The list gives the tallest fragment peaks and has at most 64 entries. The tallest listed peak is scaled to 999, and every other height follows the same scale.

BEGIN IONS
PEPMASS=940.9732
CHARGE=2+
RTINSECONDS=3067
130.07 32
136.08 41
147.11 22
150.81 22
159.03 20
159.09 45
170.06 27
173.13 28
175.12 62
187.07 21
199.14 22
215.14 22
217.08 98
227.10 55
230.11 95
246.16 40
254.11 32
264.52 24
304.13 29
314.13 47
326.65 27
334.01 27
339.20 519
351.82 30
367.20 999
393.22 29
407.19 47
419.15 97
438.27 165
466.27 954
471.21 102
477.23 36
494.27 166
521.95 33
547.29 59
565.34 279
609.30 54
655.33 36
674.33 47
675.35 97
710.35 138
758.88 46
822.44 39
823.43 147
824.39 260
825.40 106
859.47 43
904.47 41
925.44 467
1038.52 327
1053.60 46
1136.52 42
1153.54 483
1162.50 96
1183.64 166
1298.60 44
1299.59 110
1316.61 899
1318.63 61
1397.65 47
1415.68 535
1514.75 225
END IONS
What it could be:
#1 (-17.03)-QAAIVVYDITNTDTFAR, 99%
Mods: cyclisation to pyroglutamate on the N-terminus
Molecular formula: C84H129N21O28
Monoisotopic mass: 1879.9316 Da
Matched intensity: 79%
Cleavages seen: 14 of 16
Precursor neutral mass: 1879.932 Da
Residues the ladder does not order: Q1-A3
Peak identities:
ion	m/z
Imm-Y	136.08
y1	175.12
VV internal	199.14
IT internal	215.14
TD internal	217.08
y2	246.16
b3	254.11
a4	339.20
b4	367.20
y3	393.22
a5	438.27
b5	466.27
VVYD internal	477.23
y4	494.27
b6	565.34
y5	609.30
y6	710.35
y7	824.39
y8	925.44
y9	1038.52
y10-NH3	1136.52
y10	1153.54
y11-H2O	1298.60
y11-NH3	1299.59
y11	1316.61
y12	1415.68
y13	1514.75

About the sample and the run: This one is from Homo sapiens. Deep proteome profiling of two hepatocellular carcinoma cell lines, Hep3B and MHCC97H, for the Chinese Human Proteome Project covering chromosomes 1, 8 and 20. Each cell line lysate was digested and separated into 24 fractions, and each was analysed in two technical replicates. Experimental condition: run type: fraction series; strain: Hep3B; material: cells; health: hepatocellular carcinoma; method: Q Exactive, data-dependent LC-MS/MS; fraction: fraction 8. The fragmentation method was HCD.